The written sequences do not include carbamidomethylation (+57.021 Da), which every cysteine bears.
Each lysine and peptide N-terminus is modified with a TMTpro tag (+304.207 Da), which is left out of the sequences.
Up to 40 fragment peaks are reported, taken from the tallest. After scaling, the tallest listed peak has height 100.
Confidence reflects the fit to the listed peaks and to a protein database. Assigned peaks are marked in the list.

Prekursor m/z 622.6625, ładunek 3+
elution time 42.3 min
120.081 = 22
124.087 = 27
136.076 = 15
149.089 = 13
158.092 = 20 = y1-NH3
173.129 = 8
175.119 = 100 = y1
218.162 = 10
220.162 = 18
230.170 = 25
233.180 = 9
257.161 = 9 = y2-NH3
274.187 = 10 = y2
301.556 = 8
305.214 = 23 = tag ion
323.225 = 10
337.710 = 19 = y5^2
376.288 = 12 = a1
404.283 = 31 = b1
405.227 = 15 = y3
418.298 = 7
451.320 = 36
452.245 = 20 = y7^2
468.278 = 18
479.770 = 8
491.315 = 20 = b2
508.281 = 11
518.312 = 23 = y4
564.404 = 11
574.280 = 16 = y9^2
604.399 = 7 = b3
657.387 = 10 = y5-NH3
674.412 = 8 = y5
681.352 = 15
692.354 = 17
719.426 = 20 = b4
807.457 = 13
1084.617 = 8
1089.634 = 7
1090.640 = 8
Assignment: VSLDEDNDRLMVR
Estimated probability: 0.99
Elemental formula: C71[13C]7H133N21[15N]2O27S; Measured neutral mass: 1864.966 Da; Stretches of unproven order: E5-D6, N7-D8

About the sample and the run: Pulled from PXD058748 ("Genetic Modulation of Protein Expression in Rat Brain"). Organism: Rattus norvegicus. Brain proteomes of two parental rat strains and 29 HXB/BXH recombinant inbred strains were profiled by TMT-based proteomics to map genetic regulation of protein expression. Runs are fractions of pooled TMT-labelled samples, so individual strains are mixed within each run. Digestion enzyme: trypsin. Instrument = Orbitrap Fusion; fragmentation = HCD.